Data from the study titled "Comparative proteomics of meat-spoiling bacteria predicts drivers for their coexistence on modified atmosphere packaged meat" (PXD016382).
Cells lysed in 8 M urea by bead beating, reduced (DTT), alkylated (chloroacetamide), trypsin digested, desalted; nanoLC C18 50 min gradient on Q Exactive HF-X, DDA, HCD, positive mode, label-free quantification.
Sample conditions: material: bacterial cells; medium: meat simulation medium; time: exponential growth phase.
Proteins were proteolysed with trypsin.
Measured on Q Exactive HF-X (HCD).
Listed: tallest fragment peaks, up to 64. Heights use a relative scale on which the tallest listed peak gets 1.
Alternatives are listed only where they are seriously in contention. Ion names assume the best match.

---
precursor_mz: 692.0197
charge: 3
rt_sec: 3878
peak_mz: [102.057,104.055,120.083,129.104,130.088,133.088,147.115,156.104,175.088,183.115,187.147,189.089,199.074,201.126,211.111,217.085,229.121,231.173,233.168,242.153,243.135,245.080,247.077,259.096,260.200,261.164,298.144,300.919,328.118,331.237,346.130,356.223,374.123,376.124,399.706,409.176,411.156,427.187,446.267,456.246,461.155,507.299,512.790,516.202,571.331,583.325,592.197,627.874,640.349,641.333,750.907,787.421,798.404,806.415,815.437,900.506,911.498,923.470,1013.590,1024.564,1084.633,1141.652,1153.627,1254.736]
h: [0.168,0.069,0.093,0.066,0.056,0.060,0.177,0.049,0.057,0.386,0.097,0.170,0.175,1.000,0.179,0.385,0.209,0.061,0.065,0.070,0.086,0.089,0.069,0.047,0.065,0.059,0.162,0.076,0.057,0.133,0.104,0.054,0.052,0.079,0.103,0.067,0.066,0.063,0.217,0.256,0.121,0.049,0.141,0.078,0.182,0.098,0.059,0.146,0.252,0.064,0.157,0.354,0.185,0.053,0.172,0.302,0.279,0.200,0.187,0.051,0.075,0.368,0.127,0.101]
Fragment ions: 147.115 is y1 +K | 260.200 is y2 +I | 331.237 is y3 +A | 446.267 is y4 +N[Deamidated] | 583.325 is y5 +H | 640.349 is y6 +G | 787.421 is y7 +F | 900.506 is y8 +L | 1013.590 is y9 +L | 507.299 is y9^2 | 1084.633 is y10 +A | 1141.652 is y11 +G | 571.331 is y11^2 | 1254.736 is y12 +L | 627.874 is y12^2 | 750.907 is y14^2 +DM | 815.437 is y15^2 +E | 923.470 is y17^2 +SE | 229.121 is b2 +EV | 129.104 is y1-H2O | 130.088 is y1-NH3 | 211.111 is b2-H2O | 298.144 is b3-H2O | 427.187 is b4-H2O | 102.057 is a1 | 201.126 is a2 | 189.089 is internal SE-CO | 199.074 is internal SE-H2O | 217.085 is internal SE | 233.168 is internal LF-CO | 242.153 is internal LGA | 245.080 is internal ED | 247.077 is internal DM | 259.096 is internal EE | 261.164 is internal LF | 328.118 is internal SEE-H2O | 346.130 is internal SEE | 374.123 is internal EED | 376.124 is internal EDM | 461.155 is internal SEED | 104.055 is imm. M | 120.083 is imm. F
Call: EVSEEDMLGALLFGHN[Deamidated]AIK
Match probability: 50%
Other possibilities: EVSEEDMLGALIFGHN[Deamidated]AIK 50%
The sequence fits with Ile and with Leu.
Observed mass: 2073.037 Da